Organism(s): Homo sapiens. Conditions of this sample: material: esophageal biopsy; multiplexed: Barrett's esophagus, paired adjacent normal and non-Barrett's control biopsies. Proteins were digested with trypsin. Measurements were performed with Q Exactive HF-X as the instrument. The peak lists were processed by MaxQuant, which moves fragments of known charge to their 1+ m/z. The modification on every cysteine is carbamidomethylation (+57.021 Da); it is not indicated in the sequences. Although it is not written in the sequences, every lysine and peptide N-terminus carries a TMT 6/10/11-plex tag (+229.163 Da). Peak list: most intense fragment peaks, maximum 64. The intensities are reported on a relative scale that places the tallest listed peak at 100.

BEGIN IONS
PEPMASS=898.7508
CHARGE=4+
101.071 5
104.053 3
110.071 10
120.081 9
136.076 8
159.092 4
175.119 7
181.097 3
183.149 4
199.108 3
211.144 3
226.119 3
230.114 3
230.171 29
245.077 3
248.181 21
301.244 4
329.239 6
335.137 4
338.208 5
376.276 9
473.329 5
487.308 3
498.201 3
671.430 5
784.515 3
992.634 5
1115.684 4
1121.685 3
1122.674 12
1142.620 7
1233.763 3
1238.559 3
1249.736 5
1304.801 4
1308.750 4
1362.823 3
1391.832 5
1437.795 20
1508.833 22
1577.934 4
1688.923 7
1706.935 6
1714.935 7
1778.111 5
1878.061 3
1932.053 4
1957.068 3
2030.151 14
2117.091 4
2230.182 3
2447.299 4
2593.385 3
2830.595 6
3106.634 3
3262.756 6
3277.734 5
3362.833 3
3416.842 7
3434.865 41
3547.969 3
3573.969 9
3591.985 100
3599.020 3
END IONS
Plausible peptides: {"VTQILQSPAFREDLECLIQEQMKK": "99%"}
Calculated monoisotopic mass: 3590.9773 Da
Mass error: -0.9 ppm
Bonds covered: 12 of 23
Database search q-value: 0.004
Precursor neutral mass: 3590.974 Da
Ions assigned: 376.28: y1; 992.63: y4; 1121.69: y5; 1249.74: y6; 1362.82: y7; 1878.06: y11; 2593.39: y17; 329.24: b1; 671.43: b4; 784.52: b5; 1714.94: b13; 1957.07: b15; 2117.09: b16; 2230.18: b17; 1508.83: y21-H2O++; 301.24: a1; 3591.99: parent; 101.07: imm Q; 104.05: imm M; 120.08: imm F; 230.17: cleaved tag